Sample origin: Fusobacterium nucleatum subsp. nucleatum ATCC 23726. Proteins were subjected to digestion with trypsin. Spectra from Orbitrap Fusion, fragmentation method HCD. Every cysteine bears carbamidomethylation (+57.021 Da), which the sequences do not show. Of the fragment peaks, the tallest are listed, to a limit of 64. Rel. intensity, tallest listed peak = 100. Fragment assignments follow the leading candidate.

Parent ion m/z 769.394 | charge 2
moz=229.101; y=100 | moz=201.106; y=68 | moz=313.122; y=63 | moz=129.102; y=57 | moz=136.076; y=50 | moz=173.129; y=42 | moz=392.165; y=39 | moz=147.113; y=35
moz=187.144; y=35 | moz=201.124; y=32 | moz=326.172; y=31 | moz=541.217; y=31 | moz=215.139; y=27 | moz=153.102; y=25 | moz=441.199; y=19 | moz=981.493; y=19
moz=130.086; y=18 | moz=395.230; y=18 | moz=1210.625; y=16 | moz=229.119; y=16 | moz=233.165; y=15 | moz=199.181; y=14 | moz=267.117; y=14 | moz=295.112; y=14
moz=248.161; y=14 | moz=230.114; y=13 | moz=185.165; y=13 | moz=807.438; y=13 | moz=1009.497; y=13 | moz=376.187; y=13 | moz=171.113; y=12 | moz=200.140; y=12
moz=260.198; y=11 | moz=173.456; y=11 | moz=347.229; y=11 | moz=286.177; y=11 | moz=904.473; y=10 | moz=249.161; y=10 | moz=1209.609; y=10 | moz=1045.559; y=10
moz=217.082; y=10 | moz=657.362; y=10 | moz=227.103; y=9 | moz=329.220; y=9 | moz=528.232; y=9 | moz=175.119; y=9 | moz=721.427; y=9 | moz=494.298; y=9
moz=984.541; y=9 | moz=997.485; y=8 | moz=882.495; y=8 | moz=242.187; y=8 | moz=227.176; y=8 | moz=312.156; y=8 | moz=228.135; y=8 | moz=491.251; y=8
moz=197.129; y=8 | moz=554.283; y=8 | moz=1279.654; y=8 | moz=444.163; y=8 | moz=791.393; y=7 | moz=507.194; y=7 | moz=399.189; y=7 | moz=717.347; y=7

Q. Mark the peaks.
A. 129.102 (y_1-H2O), 130.086 (y_1-NH3), 147.113 (y_1), 173.129 (a_2), 201.124 (b_2), 260.198 (y_2), 312.156 (b_3-NH3), 329.220 (y_3-H2O), 347.229 (y_3), 441.199 (b_4-NH3), 721.427 (y_6)

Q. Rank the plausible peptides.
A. SIQENNMFNISIK (0.90)
Likely also present: KLSPEVDIYVFTK (2+, m/z 769.93): 242.187 (b_2), 248.161 (y_2), 395.230 (y_3), 494.298 (y_4), 657.362 (y_5), 882.495 (b_8), 984.541 (y_8), 1045.559 (b_9)